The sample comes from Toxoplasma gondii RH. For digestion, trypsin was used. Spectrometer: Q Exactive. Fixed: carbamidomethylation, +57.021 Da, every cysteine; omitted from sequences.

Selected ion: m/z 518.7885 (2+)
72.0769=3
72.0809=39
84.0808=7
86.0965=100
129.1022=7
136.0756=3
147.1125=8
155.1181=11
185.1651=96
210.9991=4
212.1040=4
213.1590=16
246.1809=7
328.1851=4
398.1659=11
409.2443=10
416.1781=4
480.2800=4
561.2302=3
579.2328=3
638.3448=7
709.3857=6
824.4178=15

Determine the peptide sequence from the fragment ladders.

With m/z 518.7885 and charge 2+, the precursor has a neutral mass of 1035.562 Da.

y series read C-terminus first; origin at water plus a proton (19.018):
y1 147.1125: +128.0947 = K
y2 246.1809: +99.0684 = V
y3 409.2443: +163.0634 = Y
y4 480.2800: +71.0357 = A
y6 638.3448: +158.0648 = a gap consistent with A + S, or G + T
y7 709.3857: +71.0409 = A
y8 824.4178: +115.0321 = D
Gap between the last y ion and the whole peptide (MH+): 212.15 = a gap consistent with L/I + V

b ions read from the N-terminal end; the starting point is a proton (1.007):
b2 213.1590: +212.1517 = a gap consistent with L/I + V
b3 328.1851: +115.0261 = D

These singly charged ions give only part of the sequence: [gap 212.1517]DA[gap 158.0648]AYVK.

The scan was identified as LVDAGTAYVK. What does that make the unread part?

212.1517: LV, 212.152 by calculation
158.0648: GT, 158.069 by calculation
The whole peptide comes to 1035.560 Da, against 1035.562 measured.

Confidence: 99%
Ions assigned: 147.1125 y1 | 246.1809 y2 | 409.2443 y3 | 480.2800 y4 | 638.3448 y6 | 709.3857 y7 | 824.4178 y8 | 213.1590 b2 | 328.1851 b3 | 129.1022 y1-H2O | 185.1651 a2 | 72.0809 immonium V | 84.0808 immonium K-NH3 | 86.0965 immonium L/I | 136.0756 immonium Y